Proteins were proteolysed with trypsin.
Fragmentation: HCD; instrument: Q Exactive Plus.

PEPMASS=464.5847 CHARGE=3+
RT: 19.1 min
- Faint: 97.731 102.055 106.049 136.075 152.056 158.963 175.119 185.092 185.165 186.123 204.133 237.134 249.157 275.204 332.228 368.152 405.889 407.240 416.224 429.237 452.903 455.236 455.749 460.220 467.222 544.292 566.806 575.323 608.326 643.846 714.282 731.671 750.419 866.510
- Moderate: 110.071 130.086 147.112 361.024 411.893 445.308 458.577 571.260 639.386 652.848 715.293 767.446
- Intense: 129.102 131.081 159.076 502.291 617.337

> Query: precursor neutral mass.
Applying (m/z − 1.00728) × 3 yields 1390.732 Da.

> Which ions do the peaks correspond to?
147.112 [y1 +K]; 275.204 [y2 +K]; 332.228 [y3 +G]; 445.308 [y4 +L]; 639.386 [y6 +GH]; 767.446 [y7 +Q]; 866.510 [y8 +V]; 502.291 [y9²⁺ +H]; 566.806 [y10²⁺ +E]; 617.337 [y11²⁺ +T]; 411.893 [y11³⁺]; 652.848 [y12²⁺ +A]; 159.076 [b2 +SA]; 129.102 [y1-H2O]; 130.086 [y1-NH3]; 750.419 [y7-NH3]; 608.326 [y11-H2O²⁺]; 643.846 [y12-H2O²⁺]; 131.081 [a2]; 458.577 [precursor-H2O³⁺]; 186.123 [int. GK]; 237.134 [int. HV]; 368.152 [int. TEH]; 467.222 [int. TEHV]; 102.055 [E immonium]; 110.071 [H immonium]

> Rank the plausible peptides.
SATEHVQGHLGKK
ID confidence: very strong